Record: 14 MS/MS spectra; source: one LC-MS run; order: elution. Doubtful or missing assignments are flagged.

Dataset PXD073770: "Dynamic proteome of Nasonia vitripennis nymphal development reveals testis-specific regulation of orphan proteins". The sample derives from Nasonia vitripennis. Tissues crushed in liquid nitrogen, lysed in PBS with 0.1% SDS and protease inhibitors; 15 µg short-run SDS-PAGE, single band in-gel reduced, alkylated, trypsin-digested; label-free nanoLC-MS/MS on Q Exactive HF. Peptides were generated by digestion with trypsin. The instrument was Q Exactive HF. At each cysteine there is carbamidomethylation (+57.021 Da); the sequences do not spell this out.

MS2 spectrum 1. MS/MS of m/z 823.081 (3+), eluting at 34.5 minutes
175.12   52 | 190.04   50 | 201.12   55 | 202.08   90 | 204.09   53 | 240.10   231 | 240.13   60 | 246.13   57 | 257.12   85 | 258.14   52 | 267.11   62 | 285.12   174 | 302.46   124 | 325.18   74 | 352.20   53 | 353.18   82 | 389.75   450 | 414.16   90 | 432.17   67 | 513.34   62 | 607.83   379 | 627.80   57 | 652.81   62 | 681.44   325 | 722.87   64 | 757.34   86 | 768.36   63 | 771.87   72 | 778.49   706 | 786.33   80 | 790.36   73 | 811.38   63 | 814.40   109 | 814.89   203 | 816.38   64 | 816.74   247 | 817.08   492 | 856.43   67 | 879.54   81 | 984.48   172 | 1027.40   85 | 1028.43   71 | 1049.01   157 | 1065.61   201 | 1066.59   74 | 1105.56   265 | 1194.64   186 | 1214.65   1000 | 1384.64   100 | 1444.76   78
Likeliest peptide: QQIEQECEKVEGETPPAPIRK via the M+1 peak
Confidence: 90%
Intensity explained: 53%
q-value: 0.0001
Neutral mass: 2466.221 Da (M+1 peak)
Residues whose order the peaks leave open: Q5-V10, G12-E13, P16-A17, P18-K21
Peak labels: 778.49: y7; 817.08: parent-17^3; 389.75: y7^2; 681.44: y6; 1105.56: y19^2; 816.74: parent-18^3; 240.10: b2-17; 1065.61: y10; 1194.64: y11; 984.48: y17^2; 1049.01: y18^2; 257.12: b2; 1027.40: b8-18; 353.18: b3-17; 879.54: y8; 513.34: y4; 240.13: internal EK-18; 627.80: b10-18^2; 352.20: b3-18; 258.14: internal EK

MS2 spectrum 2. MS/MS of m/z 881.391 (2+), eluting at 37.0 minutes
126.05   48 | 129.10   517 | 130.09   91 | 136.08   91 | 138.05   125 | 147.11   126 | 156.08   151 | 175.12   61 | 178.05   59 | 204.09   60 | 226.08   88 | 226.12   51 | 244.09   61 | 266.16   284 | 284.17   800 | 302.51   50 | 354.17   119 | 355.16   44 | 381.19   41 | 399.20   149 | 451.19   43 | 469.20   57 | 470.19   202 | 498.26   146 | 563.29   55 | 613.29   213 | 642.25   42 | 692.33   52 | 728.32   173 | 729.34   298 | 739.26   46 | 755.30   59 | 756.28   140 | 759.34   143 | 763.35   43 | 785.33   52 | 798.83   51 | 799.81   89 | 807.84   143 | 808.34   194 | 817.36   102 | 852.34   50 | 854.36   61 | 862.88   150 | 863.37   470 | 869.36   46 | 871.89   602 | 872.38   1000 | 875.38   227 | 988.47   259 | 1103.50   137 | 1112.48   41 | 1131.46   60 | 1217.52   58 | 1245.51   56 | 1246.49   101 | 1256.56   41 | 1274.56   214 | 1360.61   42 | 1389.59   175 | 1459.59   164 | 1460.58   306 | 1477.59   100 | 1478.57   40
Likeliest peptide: QDKDGNDLFDDVDHK via the M+1 peak
Confidence: 99%
Intensity explained: 75%
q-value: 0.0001
Protein: NADP-dependent oxidoreductase domain-containing protein (A0A7M7G3Z9)
Neutral mass: 1760.767 Da (M+1 peak)
Residues whose order the peaks leave open: Q1-D2, G5-N6
Peak labels: 872.38: parent-17^2; 284.17: y2; 871.89: parent-18^2; 129.10: y1-18; 1460.58: b13-17; 266.16: y2-18; 988.47: y8; 875.38: y7; 1274.56: y11; 613.29: y5; 470.19: b4-17; 808.34: y14-17^2; 1389.59: y12; 728.32: y6; 1459.59: b13-18; 399.20: y3; 498.26: y4; 759.34: y13^2; 807.84: b14^2; 756.28: b7-17; 1103.50: y9; 147.11: y1; 354.17: b3-18; 1246.49: b11-17; 1477.59: b13; 130.09: y1-17; 226.08: b2-18; 244.09: b2; 1131.46: b10-17; 755.30: b7-18; 469.20: b4-18; 1245.51: b11-18; 798.83: b14-18^2; 869.36: b8-17; 355.16: b3-17; 381.19: y3-18; 1256.56: y11-18

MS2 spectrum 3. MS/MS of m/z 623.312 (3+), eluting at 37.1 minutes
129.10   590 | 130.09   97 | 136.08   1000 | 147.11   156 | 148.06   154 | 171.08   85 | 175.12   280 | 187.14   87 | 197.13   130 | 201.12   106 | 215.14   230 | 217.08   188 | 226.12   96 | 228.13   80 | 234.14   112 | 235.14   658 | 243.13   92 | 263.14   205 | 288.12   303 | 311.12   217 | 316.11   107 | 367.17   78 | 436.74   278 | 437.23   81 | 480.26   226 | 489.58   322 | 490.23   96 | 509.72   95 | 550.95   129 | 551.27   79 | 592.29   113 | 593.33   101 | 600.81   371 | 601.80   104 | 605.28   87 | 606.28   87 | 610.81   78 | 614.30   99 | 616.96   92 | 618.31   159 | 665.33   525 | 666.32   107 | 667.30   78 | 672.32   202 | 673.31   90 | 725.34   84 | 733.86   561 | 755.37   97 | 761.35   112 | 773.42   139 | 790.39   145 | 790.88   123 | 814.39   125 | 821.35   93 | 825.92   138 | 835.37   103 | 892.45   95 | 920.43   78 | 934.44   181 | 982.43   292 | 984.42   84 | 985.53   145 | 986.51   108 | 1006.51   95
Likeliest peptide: TDALHEGAAELRENANR via the M+1 peak
Confidence: 90%
Intensity explained: 28%
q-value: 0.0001
Protein: Laminin subunit beta-2 (100123956, A0A7M7H7N2)
Neutral mass: 1866.914 Da (M+1 peak)
Residues whose order the peaks leave open: T1-D2, G7-E10, L11-N16
Peak labels: 733.86: y13^2; 665.33: y12^2; 600.81: y11^2; 288.12: b3; 175.12: y1; 436.74: y7^2; 217.08: b2; 790.39: y14^2; 825.92: y15^2; 550.95: y15^3; 592.29: y11-17^2; 725.34: y13-17^2; 667.30: b6

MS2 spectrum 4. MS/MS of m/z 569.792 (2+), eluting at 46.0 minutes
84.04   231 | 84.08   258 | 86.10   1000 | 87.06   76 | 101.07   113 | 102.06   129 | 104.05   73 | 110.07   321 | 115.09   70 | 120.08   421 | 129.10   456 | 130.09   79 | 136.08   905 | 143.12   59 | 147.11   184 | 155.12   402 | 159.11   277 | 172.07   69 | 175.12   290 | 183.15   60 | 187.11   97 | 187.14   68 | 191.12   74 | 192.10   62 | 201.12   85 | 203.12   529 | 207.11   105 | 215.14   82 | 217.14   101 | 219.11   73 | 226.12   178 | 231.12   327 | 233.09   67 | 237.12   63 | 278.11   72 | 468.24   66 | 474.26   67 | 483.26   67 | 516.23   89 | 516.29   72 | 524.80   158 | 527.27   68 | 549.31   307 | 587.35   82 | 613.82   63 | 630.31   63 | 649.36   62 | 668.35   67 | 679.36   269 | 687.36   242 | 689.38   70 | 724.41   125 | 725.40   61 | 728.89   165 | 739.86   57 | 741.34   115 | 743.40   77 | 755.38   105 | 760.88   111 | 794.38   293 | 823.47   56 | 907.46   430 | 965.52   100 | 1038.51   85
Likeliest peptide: VMLDYQVNR via the M+1 peak
Confidence: 99%
Intensity explained: 42%
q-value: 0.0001
Protein: Ebony (100679908, A0A7M7GEG5)
Neutral mass: 1137.569 Da (M+1 peak)
Residues whose order the peaks leave open: Q6-N8
Peak labels: 86.10: immonium L/I; 136.08: immonium Y; 203.12: a2; 907.46: y7; 231.12: b2; 794.38: y6; 175.12: y1; 679.36: y5; 84.04: immonium Q-17; 101.07: immonium Q; 1038.51: y8; 87.06: immonium N; 104.05: immonium M; 516.29: y4

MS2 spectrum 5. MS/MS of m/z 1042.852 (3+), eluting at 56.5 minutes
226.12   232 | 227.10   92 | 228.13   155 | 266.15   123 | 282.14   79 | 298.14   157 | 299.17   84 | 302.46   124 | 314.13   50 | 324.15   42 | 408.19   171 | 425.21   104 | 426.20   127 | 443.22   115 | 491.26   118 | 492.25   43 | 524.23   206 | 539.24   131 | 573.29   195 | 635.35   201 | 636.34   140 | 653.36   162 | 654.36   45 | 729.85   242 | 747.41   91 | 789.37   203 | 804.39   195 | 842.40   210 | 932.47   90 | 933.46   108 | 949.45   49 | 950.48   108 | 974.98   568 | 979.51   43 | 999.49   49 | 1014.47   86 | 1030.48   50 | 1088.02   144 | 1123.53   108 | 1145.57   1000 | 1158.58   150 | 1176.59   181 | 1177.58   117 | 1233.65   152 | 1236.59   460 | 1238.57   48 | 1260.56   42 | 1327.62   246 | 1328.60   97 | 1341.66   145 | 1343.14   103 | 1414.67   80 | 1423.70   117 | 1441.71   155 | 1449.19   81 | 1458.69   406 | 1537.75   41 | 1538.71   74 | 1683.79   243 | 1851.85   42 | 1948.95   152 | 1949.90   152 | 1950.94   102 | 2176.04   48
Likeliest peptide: QVAGSPIPEAPEPPAPQPTDPGEDTEKLEK via the M+2 peak
Confidence: 90%
Intensity explained: 76%
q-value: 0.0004
Protein: E3 ubiquitin-protein ligase (A0A7M7LRT0)
Neutral mass: 3125.534 Da (M+2 peak)
Residues whose order the peaks leave open: G4-S5, P6-I7, P8-E9, P11-E12, P13-A15, P16-Q17, P18-D20, P21-D24, T25-K30
Peak labels: 1145.57: y10; 974.98: y18^2; 1236.59: y23^2; 1458.69: y13; 1683.79: y15; 729.85: y13^2; 226.12: internal PQ; 842.40: y15^2; 524.23: internal PEAPE; 635.35: b7-18; 573.29: y10^2; 1176.59: b12; 653.36: b7; 298.14: internal PEA; 228.13: b2; 1441.71: b15; 1948.95: y18; 1158.58: b12-18; 1341.66: y25^2; 1088.02: y20^2; 636.34: b7-17; 539.24: internal PQPTD; 426.20: b5-17; 266.15: internal PPA; 491.26: internal PPAPQ; 1423.70: b15-18; 443.22: b5; 950.48: b10; 1123.53: y21^2; 933.46: b10-17; 425.21: b5-18; 227.10: internal PE; 747.41: y6; 932.47: b10-18; 299.17: b3; 1449.19: y28^2; 282.14: b3-17; 314.13: internal PTD; 1030.48: y19-18^2; 999.49: y29^3; 324.15: internal PEP

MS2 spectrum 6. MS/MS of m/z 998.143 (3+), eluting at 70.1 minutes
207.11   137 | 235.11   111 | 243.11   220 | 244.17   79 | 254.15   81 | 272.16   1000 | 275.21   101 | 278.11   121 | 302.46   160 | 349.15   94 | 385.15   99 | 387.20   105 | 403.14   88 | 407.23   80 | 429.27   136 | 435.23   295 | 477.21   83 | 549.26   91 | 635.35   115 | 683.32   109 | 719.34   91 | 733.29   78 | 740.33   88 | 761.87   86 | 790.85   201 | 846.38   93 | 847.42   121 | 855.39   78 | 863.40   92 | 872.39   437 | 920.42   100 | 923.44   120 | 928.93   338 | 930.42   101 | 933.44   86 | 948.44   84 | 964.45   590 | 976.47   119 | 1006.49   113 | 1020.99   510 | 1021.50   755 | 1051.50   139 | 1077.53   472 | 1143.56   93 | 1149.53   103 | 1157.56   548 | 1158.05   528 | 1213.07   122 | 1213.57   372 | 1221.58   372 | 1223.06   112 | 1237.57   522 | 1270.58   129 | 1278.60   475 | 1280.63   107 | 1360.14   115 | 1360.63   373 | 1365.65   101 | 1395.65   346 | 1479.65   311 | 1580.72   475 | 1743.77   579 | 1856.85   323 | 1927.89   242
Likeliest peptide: SIAYNQCLLALYTNQGEQCQSLCKK via the M+2 peak
Confidence: 99%
Intensity explained: 72%
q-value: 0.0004
Neutral mass: 2991.407 Da (M+2 peak)
Residues whose order the peaks leave open: S1-I2, Q6-C7, G16-E17, C19-Q20, S21-C23
Peak labels: 272.16: b3; 1021.50: y17^2 iso1; 964.45: y16^2; 1743.77: y14; 1237.57: y10; 1020.99: y17^2; 1278.60: y21^2; 1580.72: y13; 1077.53: y18^2; 872.39: y14^2; 1213.57: y20-17^2 iso1; 1221.58: y20^2; 1395.65: y23^2; 928.93: y15^2; 1856.85: y15; 1479.65: y12; 1927.89: y16; 243.11: internal NQ; 790.85: y13^2; 1051.50: y8; 207.11: internal AY-28; 1213.07: y20-17^2; 278.11: internal YN; 923.44: y7; 635.35: y5; 1360.14: y22^2; 235.11: internal AY; 683.32: y11^2; 387.20: internal CLL; 275.21: y2; 920.42: y15-17^2; 349.15: internal AYN; 549.26: b5; 740.33: y12^2; 403.14: internal NQC; 254.15: b3-18; 244.17: a3

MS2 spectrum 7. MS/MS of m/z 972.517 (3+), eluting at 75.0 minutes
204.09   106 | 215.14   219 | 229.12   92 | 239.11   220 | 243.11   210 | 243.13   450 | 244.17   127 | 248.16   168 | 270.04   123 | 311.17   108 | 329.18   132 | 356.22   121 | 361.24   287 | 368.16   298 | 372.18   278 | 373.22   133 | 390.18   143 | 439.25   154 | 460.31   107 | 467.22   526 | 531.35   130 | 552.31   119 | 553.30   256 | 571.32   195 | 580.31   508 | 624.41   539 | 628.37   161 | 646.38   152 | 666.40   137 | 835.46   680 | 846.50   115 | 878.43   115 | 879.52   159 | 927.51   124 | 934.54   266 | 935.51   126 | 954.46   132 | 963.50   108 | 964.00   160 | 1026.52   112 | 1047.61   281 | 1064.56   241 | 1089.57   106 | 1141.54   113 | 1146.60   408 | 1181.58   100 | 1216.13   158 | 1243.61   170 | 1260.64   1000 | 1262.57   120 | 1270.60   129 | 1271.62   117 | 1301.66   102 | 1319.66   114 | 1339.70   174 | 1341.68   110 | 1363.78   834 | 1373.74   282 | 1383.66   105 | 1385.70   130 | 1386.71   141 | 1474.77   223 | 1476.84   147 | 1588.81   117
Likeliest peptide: IEEIPKDELNLSEDEILVPVAHFHK via the M+1 peak
Confidence: 55%
Close rivals: IEEIPKDELN(deam)LSEDEILVPVAHFHK (prob. 35%)
Neutral mass: 2914.529 Da (M+1 peak)
Peak labels, taking the likeliest candidate: 835.46: y7; 243.13: b2; 1047.61: y9; 372.18: b3; 934.54: y8; 215.14: a2

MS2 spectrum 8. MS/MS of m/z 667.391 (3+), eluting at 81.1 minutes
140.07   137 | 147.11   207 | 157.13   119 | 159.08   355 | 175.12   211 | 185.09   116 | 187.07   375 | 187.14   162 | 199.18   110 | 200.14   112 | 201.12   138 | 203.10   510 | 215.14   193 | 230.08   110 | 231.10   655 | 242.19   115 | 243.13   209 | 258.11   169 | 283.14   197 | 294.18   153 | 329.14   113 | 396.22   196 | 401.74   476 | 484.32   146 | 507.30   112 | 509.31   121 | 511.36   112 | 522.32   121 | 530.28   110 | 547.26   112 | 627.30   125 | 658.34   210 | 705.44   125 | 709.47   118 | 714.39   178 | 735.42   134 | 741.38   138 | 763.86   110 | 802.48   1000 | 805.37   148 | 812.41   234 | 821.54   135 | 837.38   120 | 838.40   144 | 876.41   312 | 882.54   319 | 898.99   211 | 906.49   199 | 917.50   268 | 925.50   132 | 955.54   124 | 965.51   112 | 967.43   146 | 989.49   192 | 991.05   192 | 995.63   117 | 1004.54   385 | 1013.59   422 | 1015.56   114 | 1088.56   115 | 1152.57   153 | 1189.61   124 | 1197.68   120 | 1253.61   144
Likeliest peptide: IKVGIIGGSGLSDPANLIFK via the M+1 peak
Confidence: 90%
Intensity explained: 31%
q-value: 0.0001
Protein: S-methyl-5'-thioadenosine phosphorylase (100114672, A0A7M7IPE6)
Neutral mass: 1999.151 Da (M+1 peak)
Residues whose order the peaks leave open: I1-K2, V3-I5, I6-G10, A15-I18
Peak labels: 802.48: y7; 401.74: y7^2; 1004.54: y9; 882.54: b10; 917.50: y8; 147.11: y1; 283.14: internal PAN; 396.22: internal PANL; 294.18: y2; 705.44: y6; 509.31: internal PANLI; 1197.68: b13; 995.63: b11; 242.19: b2; 511.36: b5

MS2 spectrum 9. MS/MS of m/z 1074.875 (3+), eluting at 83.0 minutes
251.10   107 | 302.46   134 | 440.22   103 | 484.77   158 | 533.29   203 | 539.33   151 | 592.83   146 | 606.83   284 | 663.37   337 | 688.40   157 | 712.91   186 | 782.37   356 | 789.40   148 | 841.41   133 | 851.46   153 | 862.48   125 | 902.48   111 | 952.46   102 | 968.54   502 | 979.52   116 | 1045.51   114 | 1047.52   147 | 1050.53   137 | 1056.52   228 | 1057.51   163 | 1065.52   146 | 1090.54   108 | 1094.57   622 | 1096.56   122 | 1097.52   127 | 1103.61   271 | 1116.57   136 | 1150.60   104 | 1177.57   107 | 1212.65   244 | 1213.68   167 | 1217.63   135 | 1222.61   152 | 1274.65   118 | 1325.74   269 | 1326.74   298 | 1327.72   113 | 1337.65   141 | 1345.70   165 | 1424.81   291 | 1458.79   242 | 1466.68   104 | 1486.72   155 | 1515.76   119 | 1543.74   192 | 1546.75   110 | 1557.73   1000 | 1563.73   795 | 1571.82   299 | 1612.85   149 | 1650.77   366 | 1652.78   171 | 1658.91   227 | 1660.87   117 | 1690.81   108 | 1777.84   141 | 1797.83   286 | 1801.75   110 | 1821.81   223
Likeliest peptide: RPLPINYNPFLVFSPEDNEQYNSQLVK via the M+1 peak
Confidence: 99%
Intensity explained: 44%
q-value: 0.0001
Neutral mass: 3221.603 Da (M+1 peak)
Residues whose order the peaks leave open: R1-N8, N18-E19, N22-K27
Peak labels: 1563.73: y13; 968.54: b8; 1650.77: y14; 782.37: y13^2; 663.37: b11^2; 1326.74: b11 iso1; 1424.81: b12; 1797.83: y15; 606.83: b10^2; 1325.74: b11; 1212.65: b10; 1658.91: b14; 533.29: b9^2; 712.91: b12^2; 484.77: b8^2; 688.40: y6; 851.46: y7; 1222.61: y10; 1337.65: y11; 979.52: y8; 1090.54: y9-18; 1177.57: b20-17^2; 1466.68: y12

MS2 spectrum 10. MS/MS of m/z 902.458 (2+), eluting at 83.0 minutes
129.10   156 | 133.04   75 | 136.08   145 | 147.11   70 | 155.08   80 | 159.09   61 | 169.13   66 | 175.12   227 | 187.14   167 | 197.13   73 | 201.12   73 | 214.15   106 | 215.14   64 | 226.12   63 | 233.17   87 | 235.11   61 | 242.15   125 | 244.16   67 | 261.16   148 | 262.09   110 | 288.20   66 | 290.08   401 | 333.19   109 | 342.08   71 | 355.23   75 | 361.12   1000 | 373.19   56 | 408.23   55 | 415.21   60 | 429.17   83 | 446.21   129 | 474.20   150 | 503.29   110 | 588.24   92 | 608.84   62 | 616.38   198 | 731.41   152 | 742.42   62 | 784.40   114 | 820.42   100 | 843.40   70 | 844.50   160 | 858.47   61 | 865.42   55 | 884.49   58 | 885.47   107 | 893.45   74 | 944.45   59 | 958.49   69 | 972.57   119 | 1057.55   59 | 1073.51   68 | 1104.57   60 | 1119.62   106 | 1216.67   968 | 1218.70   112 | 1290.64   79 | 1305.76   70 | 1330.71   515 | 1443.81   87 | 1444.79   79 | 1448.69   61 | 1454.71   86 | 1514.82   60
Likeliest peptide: QLIFDLETSYNAFNK via the M+1 peak
Confidence: 85%
Intensity explained: 14%
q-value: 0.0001
Protein: Vacuolar protein sorting-associated protein 28 homolog (100114195, A0A7M7GCK2)
Neutral mass: 1802.901 Da (M+1 peak)
Residues whose order the peaks leave open: Q1-L2, F4-L6, S9-A12
Peak labels: 129.10: y1-18; 261.16: y2; 136.08: immonium Y; 242.15: b2; 214.15: a2; 355.23: b3; 893.45: parent-17^2; 843.40: y7; 147.11: y1; 1073.51: y9; 1448.69: y12; 944.45: y8; 408.23: y3

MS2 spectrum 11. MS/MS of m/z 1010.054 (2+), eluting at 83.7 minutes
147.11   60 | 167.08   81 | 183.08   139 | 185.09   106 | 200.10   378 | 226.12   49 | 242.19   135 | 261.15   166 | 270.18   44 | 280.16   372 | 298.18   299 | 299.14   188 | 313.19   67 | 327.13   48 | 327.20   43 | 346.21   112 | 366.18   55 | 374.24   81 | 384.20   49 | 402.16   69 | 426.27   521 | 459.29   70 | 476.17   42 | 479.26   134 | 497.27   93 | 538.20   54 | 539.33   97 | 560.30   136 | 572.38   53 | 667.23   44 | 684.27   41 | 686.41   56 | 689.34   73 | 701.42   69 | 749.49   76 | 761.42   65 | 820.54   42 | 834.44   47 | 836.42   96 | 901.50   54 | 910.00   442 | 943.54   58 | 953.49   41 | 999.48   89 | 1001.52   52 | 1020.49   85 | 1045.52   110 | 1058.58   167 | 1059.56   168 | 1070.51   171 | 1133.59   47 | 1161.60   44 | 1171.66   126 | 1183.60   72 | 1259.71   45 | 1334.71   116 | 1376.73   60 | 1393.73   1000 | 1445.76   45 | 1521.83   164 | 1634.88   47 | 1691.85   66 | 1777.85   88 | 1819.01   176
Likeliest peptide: AQPSLKPLIAYFEGELNK via the M+1 peak
Confidence: 99%
Intensity explained: 66%
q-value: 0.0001
Protein: Apolipophorins (100120378, A0A7M7G5E8)
Neutral mass: 2018.093 Da (M+1 peak)
Residues whose order the peaks leave open: A1-Q2, P3-L5, P7-L8, G14-E15
Peak labels: 1393.73: y12; 426.27: internal PSLK; 910.00: y16^2; 200.10: b2; 280.16: internal PSL-18; 298.18: internal PSL; 1819.01: y16; 1070.51: y9; 261.15: y2; 1521.83: y13; 183.08: b2-17; 560.30: y5; 242.19: internal LK; 479.26: b5-18; 185.09: internal PS; 836.42: y7; 497.27: b5; 999.48: y8; 167.08: internal PS-18; 374.24: y3; 689.34: y6; 1183.60: y10; 761.42: y13^2; 147.11: y1; 366.18: b4-18; 901.50: y16-17^2; 226.12: internal QP

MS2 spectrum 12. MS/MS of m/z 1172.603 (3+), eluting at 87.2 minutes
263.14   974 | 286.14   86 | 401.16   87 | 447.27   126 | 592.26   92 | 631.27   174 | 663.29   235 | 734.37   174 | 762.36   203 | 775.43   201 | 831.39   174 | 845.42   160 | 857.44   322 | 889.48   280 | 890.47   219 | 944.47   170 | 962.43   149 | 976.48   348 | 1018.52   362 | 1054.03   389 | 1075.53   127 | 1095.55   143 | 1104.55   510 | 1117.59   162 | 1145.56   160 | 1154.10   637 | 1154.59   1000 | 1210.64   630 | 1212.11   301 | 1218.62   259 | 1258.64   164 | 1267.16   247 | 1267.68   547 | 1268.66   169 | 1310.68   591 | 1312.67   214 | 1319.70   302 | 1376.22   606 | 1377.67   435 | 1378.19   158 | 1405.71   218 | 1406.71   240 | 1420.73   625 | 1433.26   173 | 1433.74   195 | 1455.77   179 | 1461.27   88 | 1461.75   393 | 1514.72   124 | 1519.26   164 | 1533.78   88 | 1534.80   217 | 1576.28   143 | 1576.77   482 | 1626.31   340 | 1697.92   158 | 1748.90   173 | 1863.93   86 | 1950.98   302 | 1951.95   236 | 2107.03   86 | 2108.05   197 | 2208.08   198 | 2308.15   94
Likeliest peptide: VYVDDGLMSLIVTGVSDNTITTTVENGGTLGSRK via the M+3 peak
Confidence: 99%
Intensity explained: 64%
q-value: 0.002
Neutral mass: 3514.787 Da (M+3 peak)
Residues whose order the peaks leave open: V1-Y2, G6-L7, G14-V15, N18-I20, G27-L30, G31-K34
Peak labels: 1154.59: y23^2 iso1; 263.14: b2; 1154.10: y23^2; 1210.64: y24^2; 1420.73: y14; 1376.22: y27^2; 1310.68: y26^2; 1104.55: y22^2; 1576.77: y31^2 iso1; 1054.03: y21^2; 1018.52: y10; 1319.70: y13; 1950.98: y19; 889.48: y9; 1218.62: y12; 1267.16: y25^2; 1406.71: b13; 762.36: b7; 775.43: y8; 2208.08: y22; 734.37: a7; 631.27: b6-18; 1748.90: y17; 1258.64: y25-17^2; 1117.59: y11; 1145.56: y23-17^2; 962.43: b9-18; 1095.55: y22-18^2; 1576.28: y31^2; 1075.53: b10-18; 447.27: y4; 592.26: b5; 1461.27: y29^2; 401.16: internal DDGL; 286.14: internal DGL; 2107.03: y21; 1863.93: y18

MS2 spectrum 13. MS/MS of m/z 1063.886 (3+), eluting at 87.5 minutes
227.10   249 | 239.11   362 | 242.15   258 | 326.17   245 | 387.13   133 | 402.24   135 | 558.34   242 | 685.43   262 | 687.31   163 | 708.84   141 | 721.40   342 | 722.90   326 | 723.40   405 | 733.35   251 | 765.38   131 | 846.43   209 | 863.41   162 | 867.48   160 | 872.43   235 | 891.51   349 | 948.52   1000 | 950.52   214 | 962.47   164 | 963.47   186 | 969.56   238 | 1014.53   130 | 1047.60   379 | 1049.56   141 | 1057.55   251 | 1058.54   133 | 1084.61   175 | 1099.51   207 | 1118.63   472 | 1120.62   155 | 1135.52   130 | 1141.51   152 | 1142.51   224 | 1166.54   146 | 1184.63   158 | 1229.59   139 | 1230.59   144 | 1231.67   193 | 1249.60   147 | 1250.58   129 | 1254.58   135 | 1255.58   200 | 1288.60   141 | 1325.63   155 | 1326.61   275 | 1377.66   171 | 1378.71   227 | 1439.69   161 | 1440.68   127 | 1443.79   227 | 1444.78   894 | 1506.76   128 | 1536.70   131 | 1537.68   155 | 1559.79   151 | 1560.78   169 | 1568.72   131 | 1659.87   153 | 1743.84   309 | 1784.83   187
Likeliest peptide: HTIYGDFKPLDEIVDPGFYIHVLEKIE via the M+2 peak
Confidence: 90%
Intensity explained: 32%
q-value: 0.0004
Protein: Glycine N-methyltransferase (A0A7M6UCS4)
Neutral mass: 3188.636 Da (M+2 peak)
Residues whose order the peaks leave open: H1-T2, I3-D6, F7-K8, P9-E12, P16-I20, V22-E27
Peak labels: 1444.78: y12; 723.40: y12^2 iso1; 239.11: b2; 722.90: y12^2; 1743.84: b15; 1057.55: parent-17^3; 326.17: internal PLD; 872.43: b15^2; 963.47: b8 iso1; 1560.78: y13 iso1; 962.47: b8; 687.31: b6; 863.41: b15-18^2; 867.48: y7; 1559.79: y13; 708.84: b12^2; 1229.59: b21^2; 765.38: b13^2

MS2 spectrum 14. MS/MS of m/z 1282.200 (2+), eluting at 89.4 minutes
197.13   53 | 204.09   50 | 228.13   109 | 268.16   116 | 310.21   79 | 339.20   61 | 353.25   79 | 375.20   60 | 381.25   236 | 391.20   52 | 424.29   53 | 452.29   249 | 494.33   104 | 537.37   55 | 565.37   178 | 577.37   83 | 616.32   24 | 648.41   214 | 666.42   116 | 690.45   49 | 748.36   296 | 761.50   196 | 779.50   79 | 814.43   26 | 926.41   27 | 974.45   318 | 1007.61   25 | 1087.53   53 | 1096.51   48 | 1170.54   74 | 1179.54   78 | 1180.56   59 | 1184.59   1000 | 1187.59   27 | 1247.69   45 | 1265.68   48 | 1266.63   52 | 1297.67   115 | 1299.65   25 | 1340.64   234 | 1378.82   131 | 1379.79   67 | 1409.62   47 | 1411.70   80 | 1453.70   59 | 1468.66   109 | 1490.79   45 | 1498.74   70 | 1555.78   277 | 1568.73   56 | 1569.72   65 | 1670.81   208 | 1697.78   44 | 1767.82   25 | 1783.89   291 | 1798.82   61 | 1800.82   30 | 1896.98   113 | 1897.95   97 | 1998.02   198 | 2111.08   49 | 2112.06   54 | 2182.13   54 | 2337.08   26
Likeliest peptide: APVIAITILDGSNIPLPEPFEAER via the M+1 peak
Confidence: 99%
Intensity explained: 75%
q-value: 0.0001
Neutral mass: 2562.385 Da (M+1 peak)
Residues whose order the peaks leave open: A1-V3, P17-E18, P19-E21, A22-R24
Peak labels: 1184.59: y10; 974.45: y8; 748.36: y6; 1783.89: y16; 1555.78: y14; 452.29: b5; 381.25: b4; 648.41: b7-18; 1670.81: y15; 1998.02: y18; 761.50: b8-18; 565.37: b6; 1378.82: b14; 666.42: b7; 268.16: b3; 1297.67: y11; 1896.98: y17; 228.13: internal NI; 494.33: internal PVIAI; 1411.70: y12; 310.21: internal PVI; 779.50: b8; 353.25: a4; 1498.74: y13; 375.20: y3; 537.37: a6; 2182.13: y20; 1087.53: y9; 197.13: internal PV; 424.29: a5; 2111.08: y19; 1247.69: b13-18; 1007.61: b10